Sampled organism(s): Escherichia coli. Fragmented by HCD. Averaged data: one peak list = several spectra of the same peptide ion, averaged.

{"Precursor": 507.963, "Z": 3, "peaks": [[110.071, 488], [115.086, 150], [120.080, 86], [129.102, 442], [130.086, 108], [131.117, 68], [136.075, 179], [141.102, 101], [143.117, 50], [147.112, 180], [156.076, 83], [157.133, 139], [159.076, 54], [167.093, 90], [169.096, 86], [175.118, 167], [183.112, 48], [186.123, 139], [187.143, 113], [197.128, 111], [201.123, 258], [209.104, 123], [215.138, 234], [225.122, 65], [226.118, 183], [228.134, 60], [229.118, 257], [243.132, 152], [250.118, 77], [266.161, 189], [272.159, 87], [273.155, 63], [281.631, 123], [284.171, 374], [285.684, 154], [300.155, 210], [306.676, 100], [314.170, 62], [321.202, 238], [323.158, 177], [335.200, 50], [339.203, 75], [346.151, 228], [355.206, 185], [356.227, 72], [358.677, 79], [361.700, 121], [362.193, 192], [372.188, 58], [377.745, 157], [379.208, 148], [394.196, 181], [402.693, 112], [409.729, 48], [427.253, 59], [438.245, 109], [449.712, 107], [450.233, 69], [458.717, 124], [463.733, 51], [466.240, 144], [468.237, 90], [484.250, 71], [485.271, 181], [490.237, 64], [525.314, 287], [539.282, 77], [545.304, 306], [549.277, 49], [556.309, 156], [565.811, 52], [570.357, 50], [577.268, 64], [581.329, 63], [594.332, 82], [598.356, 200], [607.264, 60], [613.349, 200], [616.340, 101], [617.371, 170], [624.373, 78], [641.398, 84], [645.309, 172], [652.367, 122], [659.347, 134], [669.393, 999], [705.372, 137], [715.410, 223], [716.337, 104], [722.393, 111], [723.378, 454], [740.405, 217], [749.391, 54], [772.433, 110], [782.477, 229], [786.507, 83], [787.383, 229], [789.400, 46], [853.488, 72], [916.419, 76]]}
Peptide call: [Carbamidomethyl]-LGKELALQSGLAHK
Estimated confidence: 0.80
Could also be: LGK[Carbamidomethyl]ELALQSGLAHK 0.20
From protein: Pyruvate kinase I (pykF, P0AD61); Residues: 432-445; Organism: Escherichia coli
What each peak is for the first candidate:
b6+ 669.393
imm. H 110.071
y7-NH3+ 723.378
y1-H2O+ 129.102
y2+ 284.171
y5+ 525.314
b7+ 782.477
y7+ 740.405
b5+ 598.356
y7-NH3++ 362.193
y2-H2O+ 266.161
y3+ 355.206
b4+ 485.271
y1+ 147.112
GLAH internal 379.208
b6-NH3+ 652.367
y7-H2O++ 361.700
y7-H2O+ 722.393
y1-NH3+ 130.086
y6++ 306.676
a6+ 641.398
y6-H2O+ 594.332
b3-NH3+ 339.203
b3+ 356.227
y8+ 853.488
b5-NH3+ 581.329
ELA internal 314.170
b2+ 228.134
ELAL internal 427.253
b6++ 335.200
a5+ 570.357
a1+ 143.117